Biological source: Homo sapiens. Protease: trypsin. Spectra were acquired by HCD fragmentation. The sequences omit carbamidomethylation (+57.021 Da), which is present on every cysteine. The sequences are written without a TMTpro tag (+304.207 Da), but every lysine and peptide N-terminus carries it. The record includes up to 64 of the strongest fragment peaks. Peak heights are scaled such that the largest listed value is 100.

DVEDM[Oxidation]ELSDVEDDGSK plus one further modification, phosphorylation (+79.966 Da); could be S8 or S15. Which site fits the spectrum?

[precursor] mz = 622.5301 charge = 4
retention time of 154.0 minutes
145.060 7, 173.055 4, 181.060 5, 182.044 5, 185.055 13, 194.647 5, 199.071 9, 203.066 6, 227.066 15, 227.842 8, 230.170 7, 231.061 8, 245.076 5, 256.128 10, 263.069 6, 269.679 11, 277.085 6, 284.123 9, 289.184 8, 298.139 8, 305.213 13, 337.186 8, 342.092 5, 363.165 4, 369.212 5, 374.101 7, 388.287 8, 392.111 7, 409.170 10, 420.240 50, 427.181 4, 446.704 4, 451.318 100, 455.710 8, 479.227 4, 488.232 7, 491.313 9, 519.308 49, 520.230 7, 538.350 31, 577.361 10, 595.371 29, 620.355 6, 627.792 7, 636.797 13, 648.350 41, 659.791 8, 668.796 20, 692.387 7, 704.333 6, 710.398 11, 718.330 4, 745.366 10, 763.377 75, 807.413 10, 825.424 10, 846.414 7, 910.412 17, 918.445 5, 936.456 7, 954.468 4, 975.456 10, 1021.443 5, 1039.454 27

Site = S8; peptide = DVEDM[Oxidation]ELS[Phospho]DVEDDGSK. It is S8, and not S15, that fits y2(2+) at 269.679, y2 at 538.350 and y3 at 595.371.

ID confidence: very strong
Fragment matches: internal GS 145.060; internal DG 173.055; internal DD-28 203.066; internal ED-18 227.066; internal DD 231.061; internal ED 245.076; internal DM[Oxidation] 263.069; y2(2+) 269.679; internal M[Oxidation]E 277.085; y3-18(2+) 289.184; cleaved tag 305.213; internal EDM[Oxidation]-18 374.101; internal EDM[Oxidation] 392.111; b1 420.240; y1 451.318; a2 491.313; b2 519.308; y2 538.350; y3-18 577.361; y3 595.371; a3 620.355; b3 648.350; y4-18 692.387; y4 710.398; b4-18 745.366; b4 763.377; y5-18 807.413; y5 825.424; b5-64 846.414; b5 910.412; y6-18 936.456; y6 954.468; b6-64 975.456; b6-18 1021.443; b6 1039.454